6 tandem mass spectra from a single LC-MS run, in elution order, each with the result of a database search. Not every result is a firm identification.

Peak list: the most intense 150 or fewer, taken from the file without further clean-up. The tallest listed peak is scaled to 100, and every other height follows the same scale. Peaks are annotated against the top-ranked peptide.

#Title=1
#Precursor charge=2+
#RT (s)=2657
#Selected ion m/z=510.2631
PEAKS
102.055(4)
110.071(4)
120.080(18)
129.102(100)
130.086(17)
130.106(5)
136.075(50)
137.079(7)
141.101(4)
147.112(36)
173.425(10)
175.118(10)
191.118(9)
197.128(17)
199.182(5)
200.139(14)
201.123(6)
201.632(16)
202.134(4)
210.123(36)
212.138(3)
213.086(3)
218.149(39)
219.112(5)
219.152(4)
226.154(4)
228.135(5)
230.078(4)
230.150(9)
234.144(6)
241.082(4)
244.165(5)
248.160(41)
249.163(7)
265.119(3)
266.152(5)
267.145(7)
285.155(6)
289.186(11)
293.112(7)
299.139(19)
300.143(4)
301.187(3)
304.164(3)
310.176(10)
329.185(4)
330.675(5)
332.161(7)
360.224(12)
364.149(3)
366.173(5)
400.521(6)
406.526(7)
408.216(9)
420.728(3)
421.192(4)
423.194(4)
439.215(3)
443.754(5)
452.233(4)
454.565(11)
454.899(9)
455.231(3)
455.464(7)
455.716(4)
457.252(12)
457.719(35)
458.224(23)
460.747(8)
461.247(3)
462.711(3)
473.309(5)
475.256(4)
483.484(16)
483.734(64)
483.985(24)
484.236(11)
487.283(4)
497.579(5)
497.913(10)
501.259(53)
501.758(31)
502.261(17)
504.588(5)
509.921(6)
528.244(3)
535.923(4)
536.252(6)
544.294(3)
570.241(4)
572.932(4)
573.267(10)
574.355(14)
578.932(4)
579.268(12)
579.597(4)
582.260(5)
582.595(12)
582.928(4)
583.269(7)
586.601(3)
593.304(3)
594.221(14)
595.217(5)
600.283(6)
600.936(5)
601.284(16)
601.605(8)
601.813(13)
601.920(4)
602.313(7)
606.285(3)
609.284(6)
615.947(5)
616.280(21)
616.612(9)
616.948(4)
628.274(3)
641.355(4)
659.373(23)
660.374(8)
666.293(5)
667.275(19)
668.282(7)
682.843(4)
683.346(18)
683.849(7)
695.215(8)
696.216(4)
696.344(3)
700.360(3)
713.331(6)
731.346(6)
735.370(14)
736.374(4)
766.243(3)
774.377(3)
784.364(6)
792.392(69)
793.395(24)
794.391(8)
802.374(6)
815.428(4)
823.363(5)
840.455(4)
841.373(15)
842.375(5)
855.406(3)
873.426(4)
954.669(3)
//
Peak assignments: 147.11 y1, 218.15 y2, 289.19 y3, 360.22 y4, 473.31 y5, 574.36 y6, 735.37 y7, 792.39 y8, 460.75 y9^2+, 228.14 b2, 285.16 b3, 731.35 b7, 366.17 b7^2+, 802.37 b8, 129.10 y1-H2O, 130.09 y1-NH3, 201.12 y2-NH3, 774.38 y8-H2O, 452.23 y9-NH3^2+, 210.12 b2-H2O, 267.15 b3-H2O, 713.33 b7-H2O, 784.36 b8-H2O, 855.41 b9-H2O, 200.14 a2, 501.26 precursor-H2O^2+, 130.11 y1-H2O M+1, 219.15 y2 M+1, 461.25 y9^2+ M+1, 501.76 precursor-H2O^2+ M+1, 502.26 precursor-H2O^2+ M+2, 736.37 y7 M+1, 793.40 y8 M+1
Putative IDs:
1) [+27.9949]-AKGC[+58.0055]TIAAAK (prob. 40%)
2) something else (prob. 60%)
Measured neutral mass: 1018.512 Da

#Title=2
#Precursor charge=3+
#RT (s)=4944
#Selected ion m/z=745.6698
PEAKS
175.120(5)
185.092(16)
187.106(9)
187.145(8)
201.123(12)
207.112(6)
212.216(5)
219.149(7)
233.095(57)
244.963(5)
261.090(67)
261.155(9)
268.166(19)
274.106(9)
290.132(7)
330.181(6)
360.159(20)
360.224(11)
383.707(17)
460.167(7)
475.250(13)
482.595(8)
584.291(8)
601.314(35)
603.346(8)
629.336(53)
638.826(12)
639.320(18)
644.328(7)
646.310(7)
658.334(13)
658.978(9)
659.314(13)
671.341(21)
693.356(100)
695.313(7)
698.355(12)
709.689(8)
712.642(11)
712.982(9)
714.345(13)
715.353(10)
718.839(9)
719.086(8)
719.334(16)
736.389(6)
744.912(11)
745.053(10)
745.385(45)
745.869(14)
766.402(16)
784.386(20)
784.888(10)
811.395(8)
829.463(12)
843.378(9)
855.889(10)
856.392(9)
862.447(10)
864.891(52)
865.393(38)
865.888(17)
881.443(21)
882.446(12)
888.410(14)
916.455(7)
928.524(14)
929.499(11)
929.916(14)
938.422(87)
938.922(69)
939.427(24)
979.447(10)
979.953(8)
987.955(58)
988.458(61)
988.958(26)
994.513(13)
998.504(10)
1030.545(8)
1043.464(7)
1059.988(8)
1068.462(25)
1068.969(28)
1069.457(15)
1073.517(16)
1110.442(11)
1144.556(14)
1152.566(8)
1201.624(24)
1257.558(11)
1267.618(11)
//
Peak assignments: 261.16 y2, 360.22 y3, 475.25 y4, 603.35 y5, 766.40 y6, 383.71 y6^2+, 881.44 y7, 994.51 y8, 1267.62 y11, 698.36 y12^2+, 784.39 y14^2+, 864.89 y15^2+, 938.42 y16^2+, 987.96 y17^2+, 658.98 y17^3+, 1068.46 y18^2+, 712.64 y18^3+, 261.09 b2, 360.16 b3, 855.89 y15-H2O^2+, 929.92 y16-NH3^2+, 979.45 y17-NH3^2+, 233.10 a2, 659.31 y17^3+ M+1, 712.98 y18^3+ M+1, 784.89 y14^2+ M+1, 856.39 y15-H2O^2+ M+1, 865.39 y15^2+ M+1, 865.89 y15^2+ M+2, 882.45 y7 M+1, 938.92 y16^2+ M+1, 939.43 y16^2+ M+2, 979.95 y17-NH3^2+ M+1, 988.46 y17^2+ M+1, 988.96 y17^2+ M+2, 1068.97 y18^2+ M+1
Putative IDs:
1) VC[+58.0055]VFC[+58.0055]GDKN[+0.9840]GTIDYKDVNK (prob. 85%)
2) something else (prob. 15%)
Measured neutral mass: 2233.988 Da

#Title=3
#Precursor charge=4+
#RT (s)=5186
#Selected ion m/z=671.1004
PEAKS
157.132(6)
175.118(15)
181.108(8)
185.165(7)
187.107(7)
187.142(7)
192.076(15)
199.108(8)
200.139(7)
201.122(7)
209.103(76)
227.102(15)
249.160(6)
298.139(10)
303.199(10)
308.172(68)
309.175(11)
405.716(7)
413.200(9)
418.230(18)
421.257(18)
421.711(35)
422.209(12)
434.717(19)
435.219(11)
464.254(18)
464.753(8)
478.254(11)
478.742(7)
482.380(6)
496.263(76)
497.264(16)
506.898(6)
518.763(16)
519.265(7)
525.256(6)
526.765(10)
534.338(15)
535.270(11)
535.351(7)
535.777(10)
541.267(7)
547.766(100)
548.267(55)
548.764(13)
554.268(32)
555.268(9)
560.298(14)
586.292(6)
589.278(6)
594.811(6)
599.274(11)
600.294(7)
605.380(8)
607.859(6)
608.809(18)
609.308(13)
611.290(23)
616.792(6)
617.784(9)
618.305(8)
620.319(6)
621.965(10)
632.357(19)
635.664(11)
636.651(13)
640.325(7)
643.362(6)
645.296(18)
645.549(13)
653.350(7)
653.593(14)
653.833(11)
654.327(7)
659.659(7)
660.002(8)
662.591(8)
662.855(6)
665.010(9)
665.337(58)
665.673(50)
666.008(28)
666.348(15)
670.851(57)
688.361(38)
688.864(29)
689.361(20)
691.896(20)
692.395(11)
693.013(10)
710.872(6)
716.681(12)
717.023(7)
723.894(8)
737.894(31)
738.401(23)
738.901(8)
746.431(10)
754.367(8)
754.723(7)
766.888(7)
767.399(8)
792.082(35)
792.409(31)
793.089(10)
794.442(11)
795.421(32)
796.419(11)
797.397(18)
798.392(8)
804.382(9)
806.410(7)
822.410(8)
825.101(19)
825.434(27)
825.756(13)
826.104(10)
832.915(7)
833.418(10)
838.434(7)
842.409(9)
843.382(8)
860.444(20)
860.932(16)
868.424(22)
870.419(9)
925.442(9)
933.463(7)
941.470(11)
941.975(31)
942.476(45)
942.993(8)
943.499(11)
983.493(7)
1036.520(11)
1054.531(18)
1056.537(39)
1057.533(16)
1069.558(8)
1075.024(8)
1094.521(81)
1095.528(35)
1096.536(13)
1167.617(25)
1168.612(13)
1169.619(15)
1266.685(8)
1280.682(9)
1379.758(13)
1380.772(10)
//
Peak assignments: 175.12 y1, 496.26 y4, 611.29 y5, 797.40 y6, 868.42 y7, 434.72 y7^2+, 1094.52 y9, 547.77 y9^2+, 653.83 y11^2+, 693.01 y18^3+, 716.68 y19^3+, 792.08 y21^3+, 825.10 y22^3+, 209.10 b2, 308.17 b3, 421.26 b4, 534.34 b5, 605.38 b6, 607.86 b12^2+, 688.36 b13^2+, 737.89 b14^2+, 794.44 b15^2+, 942.99 b18^2+, 478.25 y4-H2O, 181.11 a2, 199.11 int(PE-CO), 227.10 int(PE), 298.14 int(PEA), 309.18 b3 M+1, 435.22 y7^2+ M+1, 497.26 y4 M+1, 548.27 y9^2+ M+1, 548.76 y9^2+ M+2, 688.86 b13^2+ M+1, 689.36 b13^2+ M+2, 738.40 b14^2+ M+1, 738.90 b14^2+ M+2, 825.43 y22^3+ M+1, 943.50 b18^2+ M+1, 1095.53 y9 M+1, 1096.54 y9 M+2
Putative IDs:
1) AHVILAGARPIDC[+58.0055]VIPEAK[+58.0055]DPSHR (prob. 40%)
2) something else (prob. 60%)
Measured neutral mass: 2680.372 Da

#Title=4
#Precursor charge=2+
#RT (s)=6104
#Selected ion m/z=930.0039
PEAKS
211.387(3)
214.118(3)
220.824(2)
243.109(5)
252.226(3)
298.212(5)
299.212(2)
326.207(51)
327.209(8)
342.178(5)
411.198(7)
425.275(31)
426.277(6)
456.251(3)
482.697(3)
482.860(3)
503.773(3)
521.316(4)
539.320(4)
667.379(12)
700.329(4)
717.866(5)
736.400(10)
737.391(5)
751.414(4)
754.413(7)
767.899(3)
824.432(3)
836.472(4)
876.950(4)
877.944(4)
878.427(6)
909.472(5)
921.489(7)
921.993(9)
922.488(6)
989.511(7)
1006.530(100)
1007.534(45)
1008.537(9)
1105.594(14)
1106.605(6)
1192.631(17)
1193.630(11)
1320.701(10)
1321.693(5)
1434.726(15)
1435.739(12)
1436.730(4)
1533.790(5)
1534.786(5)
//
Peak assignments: 521.32 y4, 751.41 y6, 909.47 y8, 1006.53 y9, 503.77 y9^2+, 1105.59 y10, 1192.63 y11, 1320.70 y12, 1434.73 y13, 717.87 y13^2+, 1533.79 y14, 326.21 b3, 425.28 b4, 539.32 b5, 667.38 b6, 754.41 b7, 989.51 y9-NH3, 736.40 b7-H2O, 737.39 b7-NH3, 298.21 a3, 921.49 precursor-NH3^2+, 214.12 int(VN), 243.11 int(NQ), 342.18 int(VNQ), 327.21 b3 M+1, 426.28 b4 M+1, 921.99 precursor-NH3^2+ M+1, 922.49 precursor-NH3^2+ M+2, 1007.53 y9 M+1, 1008.54 y9 M+2, 1106.61 y10 M+1, 1193.63 y11 M+1, 1321.69 y12 M+1, 1435.74 y13 M+1, 1436.73 y13 M+2, 1534.79 y14 M+1
Putative IDs:
1) [+27.9949]-AIIVNQSVPGTTEAFRK (prob. 90%)
Modified residues: formylation on the N-terminus; Error: -0.9 ppm; Measured neutral mass: 1857.993 Da; Stretches of unproven order: A1-I3, G10-T11, T12-E13, A14-K17

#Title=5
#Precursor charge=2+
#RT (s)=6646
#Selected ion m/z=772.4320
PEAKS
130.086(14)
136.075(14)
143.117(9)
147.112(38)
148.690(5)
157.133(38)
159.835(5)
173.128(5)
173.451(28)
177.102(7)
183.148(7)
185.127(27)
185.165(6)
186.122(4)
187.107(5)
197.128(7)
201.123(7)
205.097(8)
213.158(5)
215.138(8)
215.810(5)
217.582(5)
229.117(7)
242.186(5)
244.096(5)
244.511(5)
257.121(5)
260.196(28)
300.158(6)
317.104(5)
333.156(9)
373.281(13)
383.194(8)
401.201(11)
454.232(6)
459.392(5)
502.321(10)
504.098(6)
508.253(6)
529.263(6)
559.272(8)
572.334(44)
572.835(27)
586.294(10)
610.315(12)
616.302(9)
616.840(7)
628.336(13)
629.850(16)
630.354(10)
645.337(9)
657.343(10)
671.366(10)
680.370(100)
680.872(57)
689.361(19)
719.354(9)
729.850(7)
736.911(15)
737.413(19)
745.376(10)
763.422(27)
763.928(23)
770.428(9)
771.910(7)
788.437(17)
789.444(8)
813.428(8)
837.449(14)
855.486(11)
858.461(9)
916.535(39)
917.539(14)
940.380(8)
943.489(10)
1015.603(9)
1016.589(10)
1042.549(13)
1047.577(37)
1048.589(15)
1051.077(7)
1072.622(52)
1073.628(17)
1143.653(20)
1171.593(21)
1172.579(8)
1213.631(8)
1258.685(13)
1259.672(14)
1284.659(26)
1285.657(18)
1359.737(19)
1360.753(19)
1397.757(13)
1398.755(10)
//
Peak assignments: nothing assigned
Putative IDs: not identified
Measured neutral mass: 1542.849 Da

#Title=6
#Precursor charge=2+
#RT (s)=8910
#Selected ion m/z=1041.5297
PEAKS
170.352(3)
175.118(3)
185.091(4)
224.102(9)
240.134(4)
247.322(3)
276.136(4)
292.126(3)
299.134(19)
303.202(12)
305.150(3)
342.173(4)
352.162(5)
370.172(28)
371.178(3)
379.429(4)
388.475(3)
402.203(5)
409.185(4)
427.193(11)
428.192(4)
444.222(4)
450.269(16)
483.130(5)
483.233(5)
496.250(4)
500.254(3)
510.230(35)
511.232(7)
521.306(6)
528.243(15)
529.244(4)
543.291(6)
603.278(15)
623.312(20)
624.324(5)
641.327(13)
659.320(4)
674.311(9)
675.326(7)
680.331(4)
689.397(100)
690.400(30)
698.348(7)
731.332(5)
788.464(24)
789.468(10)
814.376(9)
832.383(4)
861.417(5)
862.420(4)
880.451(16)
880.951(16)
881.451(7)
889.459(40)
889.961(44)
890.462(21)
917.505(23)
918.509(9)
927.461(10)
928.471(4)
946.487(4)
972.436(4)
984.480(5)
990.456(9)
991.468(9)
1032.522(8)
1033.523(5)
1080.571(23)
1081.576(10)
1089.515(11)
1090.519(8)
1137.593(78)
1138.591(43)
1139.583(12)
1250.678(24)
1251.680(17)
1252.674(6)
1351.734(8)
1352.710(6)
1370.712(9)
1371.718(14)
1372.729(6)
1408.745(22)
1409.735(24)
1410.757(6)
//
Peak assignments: 303.20 y3, 450.27 y4, 521.31 y5, 689.40 y7, 788.46 y8, 917.51 y9, 1080.57 y10, 1137.59 y11, 1250.68 y12, 1351.73 y13, 1408.75 y14, 889.46 y19^2+, 305.15 b2, 402.20 b3, 603.28 b6, 674.31 b7, 731.33 b8, 832.38 b9, 880.45 y19-H2O^2+, 528.24 b5-H2O, 814.38 b9-H2O, 927.46 b10-H2O, 984.48 b11-H2O, 1032.52 precursor-H2O^2+, 185.09 int(PS), 240.13 int(PAA), 276.14 int(AFG), 299.13 int(PSGG), 370.17 int(PSGGA), 427.19 int(PSGGAG), 444.22 int(PAAFG), 543.29 int(PAAFGV), 371.18 int(PSGGA) M+1, 428.19 int(PSGGAG) M+1, 529.24 b5-H2O M+1, 690.40 y7 M+1, 789.47 y8 M+1, 880.95 y19-H2O^2+ M+1, 881.45 y19-H2O^2+ M+2, 889.96 y19^2+ M+1, 890.46 y19^2+ M+2, 918.51 y9 M+1, 928.47 b10-H2O M+1, 1081.58 y10 M+1, 1138.59 y11 M+1, 1251.68 y12 M+1, 1252.67 y12 M+2
Putative IDs:
1) [+27.9949]-YLPSGGAGTLGYEVPAAFGVK (prob. 90%)
Modified residues: formylation on the N-terminus; Error: -1.0 ppm; Measured neutral mass: 2081.045 Da; Stretches of unproven order: Y1-L2, S4-G6, P15-A16, G19-K21

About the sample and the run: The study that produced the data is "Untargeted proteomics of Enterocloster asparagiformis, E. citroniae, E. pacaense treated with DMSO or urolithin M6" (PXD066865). Study of urolithin metabolism by gut Enterocloster species. Cultures of E. asparagiformis, E. citroniae and E. pacaense were treated with urolithin M6 or DMSO vehicle, and untargeted proteomics was used to find proteins induced by the urolithin, leading to a 10-hydroxy urolithin dehydroxylase operon (uxd). Sample conditions: material: cell lysate; treatment: vehicle (DMSO); time: 4 h. Digestion enzyme: trypsin. What were the spectra measured on? Orbitrap Fusion.